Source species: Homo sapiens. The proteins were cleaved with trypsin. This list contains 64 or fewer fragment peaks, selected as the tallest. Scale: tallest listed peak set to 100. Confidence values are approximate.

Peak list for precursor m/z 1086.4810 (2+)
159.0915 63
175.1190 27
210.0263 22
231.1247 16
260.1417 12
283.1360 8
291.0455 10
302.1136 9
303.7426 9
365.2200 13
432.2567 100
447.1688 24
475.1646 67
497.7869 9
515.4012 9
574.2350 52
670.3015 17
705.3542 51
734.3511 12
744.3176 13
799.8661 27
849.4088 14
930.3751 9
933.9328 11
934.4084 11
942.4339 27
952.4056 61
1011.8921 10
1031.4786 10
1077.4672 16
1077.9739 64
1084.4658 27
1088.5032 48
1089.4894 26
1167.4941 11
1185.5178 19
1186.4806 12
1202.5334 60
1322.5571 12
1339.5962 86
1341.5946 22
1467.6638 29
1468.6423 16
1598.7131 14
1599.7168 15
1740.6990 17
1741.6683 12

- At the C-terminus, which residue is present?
  R (arginine).

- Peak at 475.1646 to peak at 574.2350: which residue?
  The spacing comes out at 99.0704. That corresponds to valine (V), residue mass 99.0684.

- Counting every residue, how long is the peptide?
  Length: 19 residues.

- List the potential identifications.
  [Acetyl]-MDWVMKHNGPNDASDGTVR, probability 0.99

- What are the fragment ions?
  159.0915 Imm-W
175.1190 y1
260.1417 internal MK
302.1136 internal DW
432.2567 y4
447.1688 a3
475.1646 b3
574.2350 b4
670.3015 y13++
705.3542 y7
734.3511 y14++
799.8661 y15++
849.4088 y16++
933.9328 y17-NH3++
934.4084 y9
942.4339 y17++
952.4056 b7-H2O
1031.4786 y10
1077.4672 p-H2O++
1077.9739 p-NH3++
1084.4658 b8
1088.5032 y11
1185.5178 y12-NH3
1202.5334 y12
1322.5571 y13-NH3
1339.5962 y13
1598.7131 y15
1599.7168 y15 iso1
1740.6990 b15